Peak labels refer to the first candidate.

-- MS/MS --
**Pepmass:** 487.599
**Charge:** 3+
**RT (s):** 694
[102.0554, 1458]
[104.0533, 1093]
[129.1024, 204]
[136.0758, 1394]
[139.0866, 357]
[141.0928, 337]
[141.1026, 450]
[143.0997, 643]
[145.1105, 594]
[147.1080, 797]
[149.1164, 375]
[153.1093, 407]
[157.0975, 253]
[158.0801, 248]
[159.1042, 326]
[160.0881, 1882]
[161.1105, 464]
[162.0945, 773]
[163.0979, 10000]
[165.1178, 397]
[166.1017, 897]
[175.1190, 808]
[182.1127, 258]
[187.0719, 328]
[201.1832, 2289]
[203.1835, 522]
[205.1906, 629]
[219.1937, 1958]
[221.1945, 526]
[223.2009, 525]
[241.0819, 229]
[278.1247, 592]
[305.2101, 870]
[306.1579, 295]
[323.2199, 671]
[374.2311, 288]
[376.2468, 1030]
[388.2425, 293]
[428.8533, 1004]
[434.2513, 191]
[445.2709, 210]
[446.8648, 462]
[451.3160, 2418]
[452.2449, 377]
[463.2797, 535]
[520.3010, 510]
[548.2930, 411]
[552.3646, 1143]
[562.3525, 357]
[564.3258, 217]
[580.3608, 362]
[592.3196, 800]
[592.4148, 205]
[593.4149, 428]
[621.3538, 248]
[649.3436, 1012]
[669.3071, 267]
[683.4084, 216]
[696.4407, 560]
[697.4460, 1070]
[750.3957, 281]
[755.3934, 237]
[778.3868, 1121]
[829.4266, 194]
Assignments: 451.3160 [y1] | 552.3646 [y2] | 683.4084 [y3] | 376.2468 [b1] | 463.2797 [b2] | 520.3010 [b3] | 649.3436 [b4] | 778.3868 [b5] | 445.2709 [b2-H2O] | 750.3957 [a5] | 102.0554 [immonium E] | 104.0533 [immonium M] | 305.2101 [whole tag]
Interpretation: (+304.21)-ASGEEMTK(+304.21)
Match confidence: almost certain
Other contenders: none
Elemental formula: C47[13C]14H105N15[15N]2O21S; Monoisotopic mass: 1459.7802 Da; Intensity explained: 24%; Bonds covered: 7 of 7; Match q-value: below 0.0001; Order not fixed by the main ion series: none

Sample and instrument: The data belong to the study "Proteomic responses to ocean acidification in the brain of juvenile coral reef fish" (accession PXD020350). Origin (species): Acanthochromis polyacanthus. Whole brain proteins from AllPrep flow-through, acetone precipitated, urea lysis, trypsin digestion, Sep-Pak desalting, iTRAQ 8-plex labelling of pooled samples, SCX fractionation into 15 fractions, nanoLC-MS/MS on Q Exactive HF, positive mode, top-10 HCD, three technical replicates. The peptides come from proteins digested with trypsin. Data were collected on Q Exactive HF.